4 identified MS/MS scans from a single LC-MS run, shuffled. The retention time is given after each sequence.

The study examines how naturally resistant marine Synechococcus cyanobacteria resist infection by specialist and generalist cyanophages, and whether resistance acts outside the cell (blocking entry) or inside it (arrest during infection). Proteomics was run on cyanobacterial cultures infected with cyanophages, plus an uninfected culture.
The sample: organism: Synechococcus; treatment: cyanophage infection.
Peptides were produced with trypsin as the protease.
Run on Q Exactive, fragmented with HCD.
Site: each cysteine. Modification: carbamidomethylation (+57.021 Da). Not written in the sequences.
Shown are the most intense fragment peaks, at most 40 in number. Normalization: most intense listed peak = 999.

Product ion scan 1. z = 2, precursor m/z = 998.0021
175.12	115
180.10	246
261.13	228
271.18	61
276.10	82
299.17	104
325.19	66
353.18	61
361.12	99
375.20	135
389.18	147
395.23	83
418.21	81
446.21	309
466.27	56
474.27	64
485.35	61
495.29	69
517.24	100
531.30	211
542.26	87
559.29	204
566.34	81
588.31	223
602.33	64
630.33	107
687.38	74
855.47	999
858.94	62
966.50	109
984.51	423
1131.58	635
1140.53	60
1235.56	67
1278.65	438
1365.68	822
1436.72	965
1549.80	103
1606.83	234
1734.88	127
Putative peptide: LM[Oxidation]QGIASFFEPAVNVAER
P(correct): 99%
Assigned peaks: 175.12 (y1), 261.13 (b2), 276.10 (M[Oxidation]Q internal), 299.17 (QGI internal), 325.19 (b3-CH4SO), 375.20 (y3), 389.18 (b3), 418.21 (a4), 446.21 (b4), 474.27 (y4), 495.29 (b5-CH4SO), 531.30 (a5), 542.26 (b5-NH3), 559.29 (b5), 588.31 (y5), 602.33 (a6), 630.33 (b6), 687.38 (y6), 855.47 (y8), 858.94 (y16-H2O^2), 966.50 (y9-H2O), 984.51 (y9), 1131.58 (y10), 1140.53 (b10), 1278.65 (y11), 1365.68 (y12), 1436.72 (y13), 1549.80 (y14), 1606.83 (y15), 1734.88 (y16)
tR = 203.4 min

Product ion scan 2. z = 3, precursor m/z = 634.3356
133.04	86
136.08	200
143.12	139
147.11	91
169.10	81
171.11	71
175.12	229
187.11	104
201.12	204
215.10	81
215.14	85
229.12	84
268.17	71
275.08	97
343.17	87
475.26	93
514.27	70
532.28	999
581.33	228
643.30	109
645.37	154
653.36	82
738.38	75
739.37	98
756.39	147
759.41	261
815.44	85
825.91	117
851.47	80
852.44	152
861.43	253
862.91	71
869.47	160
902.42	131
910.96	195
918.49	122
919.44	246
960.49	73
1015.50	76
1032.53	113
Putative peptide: LTANQDLLLCNIGTAQR
P(correct): 99%
Assigned peaks: 133.04 (imm. C(cam)), 143.12 (IG-CO internal), 171.11 (IG internal), 175.12 (y1), 201.12 (DL-CO internal), 215.14 (b2), 229.12 (DL internal), 268.17 (b3-H2O), 275.08 (CN internal), 475.26 (y4), 514.27 (y5-H2O), 532.28 (y5), 643.30 (b6), 645.37 (y6), 738.38 (b7-H2O), 739.37 (b7-NH3), 756.39 (b7), 759.41 (y7), 851.47 (b8-H2O), 852.44 (b8-NH3), 869.47 (b8), 902.42 (y8-NH3), 919.44 (y8), 1015.50 (y9-NH3), 1032.53 (y9)
tR = 160.3 min

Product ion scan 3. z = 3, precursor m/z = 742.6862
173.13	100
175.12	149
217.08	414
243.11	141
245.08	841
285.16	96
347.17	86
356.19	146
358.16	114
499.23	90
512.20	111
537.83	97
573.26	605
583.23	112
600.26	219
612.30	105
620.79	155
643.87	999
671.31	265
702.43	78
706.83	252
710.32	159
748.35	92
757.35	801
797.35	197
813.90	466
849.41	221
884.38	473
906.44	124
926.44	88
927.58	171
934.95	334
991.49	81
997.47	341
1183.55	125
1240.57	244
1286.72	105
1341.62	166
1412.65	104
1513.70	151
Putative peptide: DELGNAITATGWLSSHPEGDR
P(correct): 99%
Assigned peaks: 175.12 (y1), 217.08 (a2), 243.11 (GNA internal), 245.08 (b2), 285.16 (LGN internal), 347.17 (y3), 356.19 (LGNA internal), 358.16 (b3), 499.23 (y9^2), 512.20 (b5-NH3), 573.26 (y5), 583.23 (b6-NH3), 600.26 (b6), 620.79 (y11^2), 671.31 (y12^2), 706.83 (y13^2), 710.32 (y6), 748.35 (y14-H2O^2), 757.35 (y14^2), 797.35 (y7), 813.90 (y15^2), 849.41 (y16^2), 884.38 (y8), 906.44 (y17^2), 926.44 (y18-NH3^2), 934.95 (y18^2), 991.49 (y19^2), 997.47 (y9), 1183.55 (y10), 1240.57 (y11), 1341.62 (y12), 1412.65 (y13), 1513.70 (y14)
tR = 179.6 min

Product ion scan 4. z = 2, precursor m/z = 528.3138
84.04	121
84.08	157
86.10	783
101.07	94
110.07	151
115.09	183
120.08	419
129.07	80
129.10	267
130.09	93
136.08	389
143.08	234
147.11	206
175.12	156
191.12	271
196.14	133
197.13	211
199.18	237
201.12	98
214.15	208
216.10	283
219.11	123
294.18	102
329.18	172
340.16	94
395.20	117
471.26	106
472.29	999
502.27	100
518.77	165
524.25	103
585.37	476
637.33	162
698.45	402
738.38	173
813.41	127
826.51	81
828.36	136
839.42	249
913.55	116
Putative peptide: AASQLIPLSR
P(correct): 99%
Assigned peaks: 84.04 (imm. Q-NH3), 86.10 (imm. L/I), 101.07 (imm. Q), 115.09 (a2), 143.08 (b2), 175.12 (y1), 201.12 (LS internal), 216.10 (SQ internal), 329.18 (SQL internal), 340.16 (b4-H2O), 471.26 (b5), 472.29 (y4), 585.37 (y5), 698.45 (y6), 826.51 (y7), 913.55 (y8)
Probable co-eluting peptide: AFTTLEGYR [z=2] - 219.11 (b2), 395.20 (y3), 524.25 (y4), 637.33 (y5), 738.38 (y6), 839.42 (y7)
tR = 109.7 min